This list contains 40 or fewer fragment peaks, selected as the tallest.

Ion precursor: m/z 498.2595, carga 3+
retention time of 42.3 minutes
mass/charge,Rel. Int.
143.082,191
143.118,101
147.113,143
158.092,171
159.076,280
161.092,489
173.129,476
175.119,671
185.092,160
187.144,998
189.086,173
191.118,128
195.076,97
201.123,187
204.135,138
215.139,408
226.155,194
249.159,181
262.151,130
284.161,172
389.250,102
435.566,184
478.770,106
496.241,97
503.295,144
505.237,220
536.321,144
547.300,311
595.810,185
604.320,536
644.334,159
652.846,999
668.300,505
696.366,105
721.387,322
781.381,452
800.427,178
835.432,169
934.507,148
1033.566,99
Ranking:
- TSPNHRYTFTLR, very strong
Chemical formula: C66H101N21O19 | Calculated monoisotopic mass: 1491.7583 Da | Precursor error: -1.1 ppm | Matched intensity: 57% | Cleavages seen: 9 of 11 | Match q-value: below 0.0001 | Neutral mass: 1491.757 Da | Residues whose order the peaks leave open: Y7-T8, T10-L11
What each peak is: 158.09: y1-NH3, 161.09: a2, 175.12: y1, 185.09: internal SP, 187.14: internal TL-CO, 189.09: b2, 215.14: internal TL, 389.25: y3, 435.57: y10³⁺, 478.77: y7²⁺, 536.32: y4, 547.30: y8²⁺, 595.81: y9-NH3²⁺, 604.32: y9²⁺, 644.33: y10-NH3²⁺, 652.85: y10²⁺, 696.37: y11²⁺, 800.43: y6

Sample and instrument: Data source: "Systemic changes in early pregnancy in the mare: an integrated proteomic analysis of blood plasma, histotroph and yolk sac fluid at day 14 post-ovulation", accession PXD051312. Sample from Equus caballus. The protein sample was treated with trypsin for digestion. Fragmentation type: HCD.